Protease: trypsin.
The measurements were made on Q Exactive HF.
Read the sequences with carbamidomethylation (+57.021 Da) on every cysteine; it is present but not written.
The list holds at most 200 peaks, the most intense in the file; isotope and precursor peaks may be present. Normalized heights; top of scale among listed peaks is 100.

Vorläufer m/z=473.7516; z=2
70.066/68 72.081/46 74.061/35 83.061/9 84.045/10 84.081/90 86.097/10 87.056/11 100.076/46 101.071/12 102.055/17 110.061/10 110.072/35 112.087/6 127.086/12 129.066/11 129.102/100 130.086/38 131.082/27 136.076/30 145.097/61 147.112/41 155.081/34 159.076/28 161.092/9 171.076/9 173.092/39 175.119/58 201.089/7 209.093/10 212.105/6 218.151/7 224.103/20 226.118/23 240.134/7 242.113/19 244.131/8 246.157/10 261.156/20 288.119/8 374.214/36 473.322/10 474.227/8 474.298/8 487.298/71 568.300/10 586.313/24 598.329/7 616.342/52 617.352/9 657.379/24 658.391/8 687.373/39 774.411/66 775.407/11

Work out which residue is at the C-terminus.
That is arginine (R).

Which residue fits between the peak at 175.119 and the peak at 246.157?
Between the peaks lies a gap of 71.038, matching alanine (A), for which the residue mass is 71.037.

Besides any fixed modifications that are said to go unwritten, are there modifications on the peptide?
No, none.

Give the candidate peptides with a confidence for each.
ATSAELQAR 99%

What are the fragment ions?
74.061: Imm-T
84.045: Imm-E-H2O
86.097: Imm-L/I
101.071: Imm-Q
102.055: Imm-E
112.087: Imm-R-NH3
145.097: a2
155.081: b2-H2O
173.092: b2
175.119: y1
242.113: b3-H2O
246.157: y2
288.119: int SAE
374.214: y3
487.298: y4
598.329: y5-H2O
616.342: y5
687.373: y6
774.411: y7

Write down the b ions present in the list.
b2.